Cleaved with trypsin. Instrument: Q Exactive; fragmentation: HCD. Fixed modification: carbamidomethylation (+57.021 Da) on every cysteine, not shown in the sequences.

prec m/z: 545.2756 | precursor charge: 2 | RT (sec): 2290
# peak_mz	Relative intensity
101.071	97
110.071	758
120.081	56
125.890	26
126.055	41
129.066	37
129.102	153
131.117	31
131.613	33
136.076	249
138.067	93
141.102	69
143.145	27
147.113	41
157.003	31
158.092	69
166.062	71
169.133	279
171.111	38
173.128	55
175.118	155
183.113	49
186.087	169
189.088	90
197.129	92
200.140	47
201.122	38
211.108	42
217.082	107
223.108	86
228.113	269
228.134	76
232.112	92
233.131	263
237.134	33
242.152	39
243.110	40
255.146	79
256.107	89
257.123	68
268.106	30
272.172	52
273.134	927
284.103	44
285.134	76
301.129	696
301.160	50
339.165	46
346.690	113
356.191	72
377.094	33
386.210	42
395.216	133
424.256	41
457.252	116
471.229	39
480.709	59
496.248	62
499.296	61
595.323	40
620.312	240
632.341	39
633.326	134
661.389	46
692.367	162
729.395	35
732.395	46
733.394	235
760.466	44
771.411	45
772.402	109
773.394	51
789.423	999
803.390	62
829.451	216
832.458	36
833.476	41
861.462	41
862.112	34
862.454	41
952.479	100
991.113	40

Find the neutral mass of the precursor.
Computed: 1088.537 Da. Method: (m/z − 1.00728) × 2.

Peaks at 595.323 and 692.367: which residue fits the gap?
That is a gap of 97.044, so it matches proline (P) (residue mass 97.053).

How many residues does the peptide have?
Residue count: 9.

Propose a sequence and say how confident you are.
HYPPVFSSR, 0.99

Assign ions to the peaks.
110.071 = immonium H; 120.081 = immonium F; 136.076 = immonium Y; 158.092 = y1-NH3; 169.133 = internal PV-CO; 175.118 = y1; 197.129 = internal PV; 273.134 = a2; 301.129 = b2; 346.690 = y6++; 386.210 = y7-H2O++; 395.216 = y7++; 496.248 = y4; 595.323 = y5; 692.367 = y6; 771.411 = y7-H2O; 772.402 = y7-NH3; 789.423 = y7; 952.479 = y8
Another precursor seems to contribute: NAAVYAGPAVR [z=2] - 186.087 = b2; 257.123 = b3; 356.191 = b4; 499.296 = y5; 733.394 = y7